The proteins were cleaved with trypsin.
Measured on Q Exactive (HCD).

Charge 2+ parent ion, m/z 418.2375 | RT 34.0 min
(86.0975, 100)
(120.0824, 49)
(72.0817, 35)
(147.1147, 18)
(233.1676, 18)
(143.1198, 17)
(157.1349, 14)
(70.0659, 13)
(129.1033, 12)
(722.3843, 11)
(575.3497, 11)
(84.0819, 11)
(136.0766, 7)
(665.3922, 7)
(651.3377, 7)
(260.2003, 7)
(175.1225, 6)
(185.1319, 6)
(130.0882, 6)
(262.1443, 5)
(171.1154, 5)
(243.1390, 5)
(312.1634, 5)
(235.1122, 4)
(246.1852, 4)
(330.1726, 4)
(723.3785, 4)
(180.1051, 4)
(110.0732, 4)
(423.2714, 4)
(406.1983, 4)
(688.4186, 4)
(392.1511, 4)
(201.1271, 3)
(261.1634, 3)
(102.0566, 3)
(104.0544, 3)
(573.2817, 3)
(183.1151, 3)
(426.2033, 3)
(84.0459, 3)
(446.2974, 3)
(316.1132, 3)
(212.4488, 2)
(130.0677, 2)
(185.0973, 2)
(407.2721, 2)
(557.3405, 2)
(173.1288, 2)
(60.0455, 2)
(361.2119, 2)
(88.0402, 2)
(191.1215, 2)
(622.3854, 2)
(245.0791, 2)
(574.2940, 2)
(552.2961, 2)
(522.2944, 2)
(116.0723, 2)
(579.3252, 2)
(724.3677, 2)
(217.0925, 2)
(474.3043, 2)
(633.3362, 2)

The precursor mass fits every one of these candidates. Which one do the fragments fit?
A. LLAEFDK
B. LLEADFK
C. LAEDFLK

It is C, LAEDFLK.

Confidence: 99%
Assignments: 86.0975 is imm. L/I, 120.0824 is imm. F, 147.1147 is y1, 233.1676 is int FL-CO, 157.1349 is a2, 129.1033 is y1-H2O, 722.3843 is y6, 84.0819 is imm. K-NH3, 651.3377 is y5, 260.2003 is y2, 185.1319 is b2, 130.0882 is y1-NH3, 392.1511 is int EDF, 261.1634 is int FL, 102.0566 is imm. E, 84.0459 is imm. E-H2O, 407.2721 is y3, 88.0402 is imm. D, 245.0791 is int ED, 522.2944 is y4, 633.3362 is y5-H2O